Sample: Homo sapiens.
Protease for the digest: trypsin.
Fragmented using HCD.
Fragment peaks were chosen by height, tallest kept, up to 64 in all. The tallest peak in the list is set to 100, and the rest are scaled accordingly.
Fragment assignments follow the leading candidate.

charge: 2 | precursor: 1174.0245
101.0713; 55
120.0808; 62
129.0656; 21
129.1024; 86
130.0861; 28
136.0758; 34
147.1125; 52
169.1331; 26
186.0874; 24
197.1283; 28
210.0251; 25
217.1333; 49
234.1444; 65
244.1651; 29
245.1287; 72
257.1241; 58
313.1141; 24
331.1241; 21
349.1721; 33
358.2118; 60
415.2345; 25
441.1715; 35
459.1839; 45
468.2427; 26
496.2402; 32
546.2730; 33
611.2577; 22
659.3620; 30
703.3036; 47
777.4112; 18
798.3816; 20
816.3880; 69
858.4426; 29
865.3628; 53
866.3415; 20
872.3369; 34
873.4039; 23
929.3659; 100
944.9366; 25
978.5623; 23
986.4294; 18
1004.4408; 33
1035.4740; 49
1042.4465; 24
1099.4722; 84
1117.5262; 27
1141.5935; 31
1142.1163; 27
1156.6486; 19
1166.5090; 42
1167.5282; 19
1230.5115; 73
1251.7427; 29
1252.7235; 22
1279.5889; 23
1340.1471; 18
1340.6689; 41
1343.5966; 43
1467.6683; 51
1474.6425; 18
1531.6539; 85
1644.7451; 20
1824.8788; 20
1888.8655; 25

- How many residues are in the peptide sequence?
  23 amino acid residues.

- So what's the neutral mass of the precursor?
  From (m/z − 1.00728) × 2 we get 2346.034 Da.

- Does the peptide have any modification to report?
  Yes. Modification entry: oxidation on M18.

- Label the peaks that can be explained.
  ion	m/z
a2	101.07
immonium F	120.08
b2	129.07
y1-H2O	129.10
y1-NH3	130.09
y1	147.11
int. GQ	186.09
int. PF-CO	217.13
y2	234.14
int. PF	245.13
b3	257.12
int. QSD-H2O	313.11
int. QSD	331.12
y3	349.17
int. PFL	358.21
int. PFLG	415.23
b5-H2O	441.17
b5	459.18
y4	496.24
int. PFLGM	546.27
y5	611.26
int. PFLGMI	659.36
b7	703.30
b8-H2O	798.38
b8	816.39
y9-CH4SO	865.36
y8	872.34
b9	873.40
y9	929.37
y18^2	944.94
b10-H2O	986.43
b10	1004.44
y11-CH4SO	1035.47
y10	1042.45
y11	1099.47
b11	1117.53
y12-CH4SO	1166.51
y12	1230.51
y13-CH4SO	1279.59
y13	1343.60
y15-CH4SO	1467.67
y14	1474.64
y15	1531.65
y16	1644.75
y18	1888.87

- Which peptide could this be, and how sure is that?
  AGQSDPFLGMIMGLGGGM(+15.99)DFDSK, probability 99%

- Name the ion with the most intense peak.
  The ion at m/z 929.3659 is y9, corresponding to the last 9 residues (GGGMDFDSK), charge 1+.

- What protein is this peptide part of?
  NAD-dependent protein deacetylase sirtuin-2 (SIRT2, Q8IXJ6), residues 290 to 312.

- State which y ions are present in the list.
  y1, y2, y3, y4, y5, y8, y9, y10, y11, y12, y13, y14, y15, y16 and y18.